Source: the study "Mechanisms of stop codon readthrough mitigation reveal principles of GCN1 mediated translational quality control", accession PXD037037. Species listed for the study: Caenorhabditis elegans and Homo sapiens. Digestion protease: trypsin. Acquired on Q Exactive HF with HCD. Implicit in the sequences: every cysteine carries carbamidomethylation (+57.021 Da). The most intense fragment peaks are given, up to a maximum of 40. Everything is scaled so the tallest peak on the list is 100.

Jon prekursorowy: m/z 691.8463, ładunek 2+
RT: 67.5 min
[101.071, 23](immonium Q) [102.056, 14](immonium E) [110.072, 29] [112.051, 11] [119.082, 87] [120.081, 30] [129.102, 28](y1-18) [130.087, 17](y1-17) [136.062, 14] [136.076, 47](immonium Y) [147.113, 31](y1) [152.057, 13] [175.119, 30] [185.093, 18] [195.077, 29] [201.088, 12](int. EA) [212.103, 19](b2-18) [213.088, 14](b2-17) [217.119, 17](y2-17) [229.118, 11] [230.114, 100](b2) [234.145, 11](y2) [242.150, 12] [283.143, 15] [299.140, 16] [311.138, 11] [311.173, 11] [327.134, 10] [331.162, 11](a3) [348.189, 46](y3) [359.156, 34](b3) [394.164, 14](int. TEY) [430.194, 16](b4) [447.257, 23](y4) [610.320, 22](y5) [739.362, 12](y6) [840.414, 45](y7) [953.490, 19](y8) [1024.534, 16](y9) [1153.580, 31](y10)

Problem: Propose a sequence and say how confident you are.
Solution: TQEAITEYVNSK, probability 0.99

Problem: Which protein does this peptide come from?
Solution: Cathepsin B-like cysteine proteinase 4 (cpr-4, P43508, Caenorhabditis elegans), residues 24 to 35.

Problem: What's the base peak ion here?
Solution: mz=230.114; ion=b2; description=the first 2 residues (TQ), charge 1+

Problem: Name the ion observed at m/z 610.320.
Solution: That's y5 at m/z 610.320, in other words the last 5 residues (YVNSK), charge 1+.